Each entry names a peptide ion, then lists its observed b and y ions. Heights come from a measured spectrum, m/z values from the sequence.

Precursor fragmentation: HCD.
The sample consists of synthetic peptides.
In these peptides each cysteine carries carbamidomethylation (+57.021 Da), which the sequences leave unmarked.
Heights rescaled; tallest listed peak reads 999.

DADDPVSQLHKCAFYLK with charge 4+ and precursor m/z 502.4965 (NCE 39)
147.113 999 y1
187.071 422 b2
260.197 455 y2
302.098 143 b3
401.202 197 y6^2
417.125 127 b4
423.260 159 y3
514.178 120 b5
530.954 65 y13^3
533.779 160 y8^2
570.329 84 y4
590.321 89 y9^2
641.366 61 y5
654.350 55 y10^2
697.866 422 y11^2
747.400 170 y12^2
795.927 98 y13^2
801.396 184 y6
929.491 185 y7
1066.550 80 y8

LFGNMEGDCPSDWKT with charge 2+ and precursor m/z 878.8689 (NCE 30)
248.160 711 y2
261.160 718 b2
318.181 276 b3
432.224 300 b4
434.240 612 y3
549.267 186 y4
563.265 185 b5
636.299 89 y5
663.260 50 y11^2
692.307 99 b6
733.352 999 y6
748.793 18 y13^2
749.329 16 b7
822.327 52 y14^2
864.356 82 b8
893.382 590 y7
1008.409 171 y8
1024.386 69 b9
1065.431 998 y9
1194.473 706 y10
1323.498 84 b12
1325.514 338 y11
1439.557 113 y12
1496.578 538 y13
1643.646 34 y14

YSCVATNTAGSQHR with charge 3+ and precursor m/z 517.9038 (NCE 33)
175.119 144 y1
251.103 227 b2
264.138 23 y4^2
292.649 70 y5^2
312.178 106 y2
328.167 73 y6^2
378.691 47 y7^2
411.133 100 b3
435.712 92 y8^2
486.236 161 y9^2
510.202 39 b4
521.755 310 y10^2
527.268 153 y4
571.289 167 y11^2
581.239 43 b5
584.290 999 y5
651.304 166 y12^2
655.327 557 y6
682.286 24 b6
694.820 180 y13^2
756.375 276 y7
796.329 20 b7
870.418 202 y8
897.377 11 b8
971.465 221 y9
1042.502 262 y10
1141.571 32 y11

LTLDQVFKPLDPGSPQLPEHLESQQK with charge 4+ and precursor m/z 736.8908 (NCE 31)
147.113 83 y1
215.139 583 b2
275.171 61 y2
435.227 94 y7^2
443.250 108 b4
478.584 125 y12^3
490.262 105 y4
507.595 28 y13^3
548.275 335 y9^2
558.953 429 y15^3
571.309 60 b5
597.295 38 y16^3
604.817 150 y10^2
619.305 113 y5
635.856 26 b11^2
667.341 176 y18^3
668.846 23 y11^2
670.377 73 b6
710.039 101 y19^3
717.373 616 y12^2
732.389 137 y6
756.409 22 b14^2
759.062 84 y20^3
760.889 94 y13^2
789.400 99 y14^2
792.085 84 y21^3
817.445 51 b7
834.771 87 y22^3
837.926 999 y15^2
868.965 24 b16^2
869.448 83 y7
873.113 198 y23^3
895.439 119 y16^2
910.808 213 y24^3
933.484 22 b25^3
944.491 179 y25^3
951.981 30 y17^2
998.490 39 y8
1000.508 346 y18^2
1064.555 44 y19^2
1095.543 515 y9
1138.089 29 y20^2
1187.624 29 y21^2
1208.627 78 y10
1270.704 85 b11
1433.738 57 y12
1674.845 21 y15

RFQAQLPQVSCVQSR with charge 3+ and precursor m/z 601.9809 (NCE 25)
175.119 56 y1
316.169 120 b5^2
368.674 55 y6^2
372.711 87 b6^2
390.210 98 y3
418.208 48 y7^2
421.238 48 b7^2
432.235 54 b3
482.237 22 y8^2
485.267 122 b8^2
489.278 159 y4
503.272 75 b4
530.764 944 y9^2
534.801 193 b9^2
578.317 97 b10^2
587.306 152 y10^2
631.331 558 b5
649.309 270 y5
658.332 51 b11^2
736.341 646 y6
744.415 999 b6
771.896 50 b13^2
835.409 329 y7
841.468 33 b7
963.468 118 y8
969.526 209 b8
1060.520 363 y9
1068.595 58 b9

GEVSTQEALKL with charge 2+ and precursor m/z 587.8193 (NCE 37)
132.102 185 y1
187.071 999 b2
260.197 559 y2
286.140 131 b3
373.172 52 b4
373.281 130 y3
444.318 154 y4
573.361 154 y5
701.419 58 y6
802.467 222 y7
889.499 571 y8
988.567 185 y9

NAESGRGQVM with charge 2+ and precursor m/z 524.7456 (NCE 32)
150.058 308 y1
186.087 430 b2
249.127 117 y2
315.130 180 b3
400.686 28 b8^2
434.207 105 y4
590.308 30 y5
615.284 101 b6
647.329 216 y6
672.306 43 b7
734.361 999 y7
800.365 302 b8
863.404 959 y8
899.433 77 b9
934.441 105 y9